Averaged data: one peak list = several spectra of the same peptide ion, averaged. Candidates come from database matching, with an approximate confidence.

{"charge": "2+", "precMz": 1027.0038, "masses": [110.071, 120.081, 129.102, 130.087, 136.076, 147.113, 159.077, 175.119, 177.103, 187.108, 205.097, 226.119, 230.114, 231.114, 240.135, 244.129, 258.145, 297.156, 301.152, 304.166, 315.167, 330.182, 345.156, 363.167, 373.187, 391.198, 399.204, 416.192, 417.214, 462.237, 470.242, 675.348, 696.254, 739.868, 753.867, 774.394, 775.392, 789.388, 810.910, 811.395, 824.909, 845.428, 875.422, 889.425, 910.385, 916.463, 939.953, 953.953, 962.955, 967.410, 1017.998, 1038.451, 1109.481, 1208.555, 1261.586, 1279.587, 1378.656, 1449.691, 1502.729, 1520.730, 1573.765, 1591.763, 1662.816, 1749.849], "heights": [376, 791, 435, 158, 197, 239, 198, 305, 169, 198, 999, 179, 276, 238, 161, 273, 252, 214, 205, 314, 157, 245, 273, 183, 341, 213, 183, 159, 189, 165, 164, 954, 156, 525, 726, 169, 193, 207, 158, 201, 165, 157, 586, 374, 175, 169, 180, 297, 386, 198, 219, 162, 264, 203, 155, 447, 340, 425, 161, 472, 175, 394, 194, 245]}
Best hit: FGVSAAAAVAVAAGPVEAAEEK, carrying a potassium ion in place of a proton (+37.956 Da) at an undetermined site [99%]
Organism: Escherichia coli
Ion assignments: 120.08 is imm F; 129.10 is y1-H2O; 130.09 is y1-NH3; 147.11 is y1; 159.08 is int SA; 177.10 is a2; 187.11 is int VS; 205.10 is b2; 226.12 is int AGP; 230.11 is int SAA; 244.13 is int GVS; 258.15 is y2-H2O; 297.16 is int AAGP; 301.15 is int SAAA; 304.17 is b3; 315.17 is int GVSA; 373.19 is b4-H2O; 391.20 is b4; 462.24 is b5; 675.35 is b8; 696.25 is y6-H2O; 875.42 is y19(2+); 910.39 is y8; 916.46 is y20-NH3(2+); 967.41 is y9; 1018.00 is precursor-H2O(2+); 1038.45 is y10; 1109.48 is y11; 1208.56 is y12; 1261.59 is y13-H2O; 1279.59 is y13; 1378.66 is y14; 1449.69 is y15; 1502.73 is y16-H2O; 1520.73 is y16; 1573.77 is y17-H2O; 1591.76 is y17; 1662.82 is y18; 1749.85 is y19

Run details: The sample was obtained from Escherichia coli. Fragmentation was carried out by HCD.